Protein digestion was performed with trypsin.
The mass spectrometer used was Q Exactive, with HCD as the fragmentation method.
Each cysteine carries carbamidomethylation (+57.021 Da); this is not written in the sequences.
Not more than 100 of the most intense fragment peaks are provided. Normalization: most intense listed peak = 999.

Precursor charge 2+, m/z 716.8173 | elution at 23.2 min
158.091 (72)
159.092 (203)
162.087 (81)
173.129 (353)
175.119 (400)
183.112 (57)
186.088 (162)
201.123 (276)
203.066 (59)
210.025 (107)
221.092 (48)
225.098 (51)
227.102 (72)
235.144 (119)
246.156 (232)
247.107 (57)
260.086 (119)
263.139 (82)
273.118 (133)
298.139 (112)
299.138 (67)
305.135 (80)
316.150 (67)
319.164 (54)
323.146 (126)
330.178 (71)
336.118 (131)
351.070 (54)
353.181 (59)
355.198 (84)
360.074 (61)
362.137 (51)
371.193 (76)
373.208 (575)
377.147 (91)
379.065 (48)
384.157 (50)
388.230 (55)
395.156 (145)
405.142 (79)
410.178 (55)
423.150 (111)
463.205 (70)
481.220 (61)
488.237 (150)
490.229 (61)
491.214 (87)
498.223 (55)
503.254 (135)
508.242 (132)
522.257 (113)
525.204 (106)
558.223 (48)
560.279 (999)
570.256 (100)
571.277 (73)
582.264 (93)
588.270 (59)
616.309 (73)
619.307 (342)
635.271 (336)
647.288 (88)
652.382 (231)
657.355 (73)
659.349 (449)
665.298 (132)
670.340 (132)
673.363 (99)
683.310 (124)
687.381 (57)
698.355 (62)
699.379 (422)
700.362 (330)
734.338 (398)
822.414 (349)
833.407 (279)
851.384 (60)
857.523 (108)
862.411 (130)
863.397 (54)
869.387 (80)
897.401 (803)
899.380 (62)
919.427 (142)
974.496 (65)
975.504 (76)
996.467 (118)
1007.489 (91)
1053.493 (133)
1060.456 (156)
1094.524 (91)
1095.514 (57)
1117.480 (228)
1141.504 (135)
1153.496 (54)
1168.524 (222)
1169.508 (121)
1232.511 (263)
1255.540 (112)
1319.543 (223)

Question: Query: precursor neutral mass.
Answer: Mass (neutral) 1431.620 Da, computed as (m/z − 1.00728) × 2.

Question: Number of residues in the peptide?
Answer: The peptide has 12 residues.

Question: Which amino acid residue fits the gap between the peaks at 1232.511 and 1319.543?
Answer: The interval measures 87.032 and matches serine (S), residue mass 87.032.

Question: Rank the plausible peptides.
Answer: LSDGYYVM[+15.9949]DPEK
Conf.: 99%
Alternative assignments: n/a

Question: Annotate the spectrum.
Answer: a2+ 173.129 | b2-H2O+ 183.112 | b2+ 201.123 | internal SDG 260.086 | b3-H2O+ 298.139 | b3+ 316.150 | internal DGY 336.118 | y3-H2O+ 355.198 | internal VM[+15.9949]D 362.137 | y3+ 373.208 | internal GYY 384.157 | internal SDGY 423.150 | y4+ 488.237 | internal YVM[+15.9949]D 525.204 | y5+ 635.271 | y6-CH4SO+ 670.340 | y6+ 734.338 | y7-CH4SO+ 833.407 | y7+ 897.401 | y8-CH4SO+ 996.467 | y9-CH4SO+ 1053.493 | y8+ 1060.456 | y9+ 1117.480 | y10+ 1232.511 | y11-CH4SO+ 1255.540 | y11+ 1319.543

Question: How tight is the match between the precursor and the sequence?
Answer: The error is -1.9 ppm, given a calculated m/z of 716.8187.

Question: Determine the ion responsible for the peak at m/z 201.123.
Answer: The peak at m/z 201.123 is assigned to b2+, which represents the first 2 residues (LS), charge 1+.

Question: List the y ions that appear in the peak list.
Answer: y3, y4, y5, y6, y7, y8, y9, y10 and y11.